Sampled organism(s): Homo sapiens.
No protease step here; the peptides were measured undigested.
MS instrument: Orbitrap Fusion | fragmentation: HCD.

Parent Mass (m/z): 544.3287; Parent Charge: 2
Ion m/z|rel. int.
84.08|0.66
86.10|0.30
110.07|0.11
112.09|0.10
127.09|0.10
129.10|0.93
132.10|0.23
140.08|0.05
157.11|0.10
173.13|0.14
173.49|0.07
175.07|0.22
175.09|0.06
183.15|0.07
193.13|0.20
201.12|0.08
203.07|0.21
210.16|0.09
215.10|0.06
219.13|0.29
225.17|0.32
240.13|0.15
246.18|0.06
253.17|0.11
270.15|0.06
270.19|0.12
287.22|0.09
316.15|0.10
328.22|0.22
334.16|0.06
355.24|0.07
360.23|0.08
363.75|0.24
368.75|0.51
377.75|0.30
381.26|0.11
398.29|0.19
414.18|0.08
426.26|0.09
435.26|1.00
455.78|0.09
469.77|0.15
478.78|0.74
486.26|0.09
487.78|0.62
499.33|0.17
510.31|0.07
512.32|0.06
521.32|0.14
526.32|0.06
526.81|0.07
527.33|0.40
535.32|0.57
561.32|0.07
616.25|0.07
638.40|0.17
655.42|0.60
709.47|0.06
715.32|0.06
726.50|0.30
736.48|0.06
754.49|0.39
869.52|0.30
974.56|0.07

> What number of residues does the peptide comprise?
Peptide length = 9 residues.

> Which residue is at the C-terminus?
Leucine or isoleucine, L/I.

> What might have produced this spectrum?
RLKEKVDSL
How sure: 99%

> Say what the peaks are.
- immonium K-NH3, 84.08
- immonium L/I, 86.10
- immonium R-NH3, 112.09
- y1, 132.10
- internal DS-CO, 175.07
- y2-H2O, 201.12
- internal DS, 203.07
- internal VD, 215.10
- y2, 219.13
- b2-NH3, 253.17
- b2, 270.19
- y3-H2O, 316.15
- b5²⁺, 328.22
- y3, 334.16
- b6-H2O²⁺, 368.75
- b6²⁺, 377.75
- b3-NH3, 381.26
- b3, 398.29
- b7-H2O²⁺, 426.26
- b7²⁺, 435.26
- b8-H2O²⁺, 469.77
- b8²⁺, 478.78
- a4, 499.33
- b4-NH3, 510.31
- b4, 527.33
- precursor-H2O²⁺, 535.32
- y5, 561.32
- b5-NH3, 638.40
- b5, 655.42
- a6, 726.50
- b6-H2O, 736.48
- b6, 754.49
- b7, 869.52

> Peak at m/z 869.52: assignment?
m/z 869.52 is b7: the first 7 residues (RLKEKVD), charge 1+.

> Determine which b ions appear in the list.
b2, b3, b4, b5, b6, b7 and b8.

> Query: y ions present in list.
y1, y2, y3 and y5.

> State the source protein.
Protein Hook homolog 3 (HOOK3, Q86VS8), residues 398 to 406 (other genes whose proteins hold it: 1).